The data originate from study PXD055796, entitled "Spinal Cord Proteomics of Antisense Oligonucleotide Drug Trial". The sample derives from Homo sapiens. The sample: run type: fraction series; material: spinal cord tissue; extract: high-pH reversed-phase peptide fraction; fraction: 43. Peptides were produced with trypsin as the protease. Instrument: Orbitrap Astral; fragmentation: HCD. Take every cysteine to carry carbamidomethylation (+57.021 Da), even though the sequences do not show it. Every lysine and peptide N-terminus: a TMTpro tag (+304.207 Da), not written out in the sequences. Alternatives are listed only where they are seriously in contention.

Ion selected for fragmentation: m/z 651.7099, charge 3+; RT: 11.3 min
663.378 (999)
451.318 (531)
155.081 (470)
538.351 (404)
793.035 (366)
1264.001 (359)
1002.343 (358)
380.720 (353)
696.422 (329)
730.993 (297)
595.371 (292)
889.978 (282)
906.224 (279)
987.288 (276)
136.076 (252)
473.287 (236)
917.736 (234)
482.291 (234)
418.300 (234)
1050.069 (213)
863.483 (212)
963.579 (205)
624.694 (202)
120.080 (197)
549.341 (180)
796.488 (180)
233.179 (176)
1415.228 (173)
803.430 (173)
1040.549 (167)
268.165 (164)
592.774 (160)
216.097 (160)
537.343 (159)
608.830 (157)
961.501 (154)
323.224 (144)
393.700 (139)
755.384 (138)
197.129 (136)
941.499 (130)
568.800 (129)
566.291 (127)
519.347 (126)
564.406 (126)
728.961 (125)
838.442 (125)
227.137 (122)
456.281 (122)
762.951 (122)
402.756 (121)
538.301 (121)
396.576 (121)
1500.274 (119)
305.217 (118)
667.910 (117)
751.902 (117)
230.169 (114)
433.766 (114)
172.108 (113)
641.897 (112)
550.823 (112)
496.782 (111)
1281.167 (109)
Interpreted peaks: 268.165 PGL internal, 418.300 b1, 433.766 y6^2+, 451.318 y1, 473.287 y7-H2O^2+, 482.291 y7^2+, 538.351 y2, 549.341 b2, 595.371 y3, 663.378 b3, 696.422 y4, 963.579 y7
Proposed peptide: LMNPMVPGLTGSK
Conf.: 99%
Mods: only the fixed ones
Formula: C74[13C]14H151N17[15N]4O23S2
Theoretical neutral mass: 1952.1084 Da
Mass error: -0.3 ppm
Share of listed intensity explained: 30%
Protein match: Tyrosine--tRNA ligase, cytoplasmic (YARS1, P54577)
Protein positions: 210-222
Order not shown by the fragments: P4-V6, G8-L9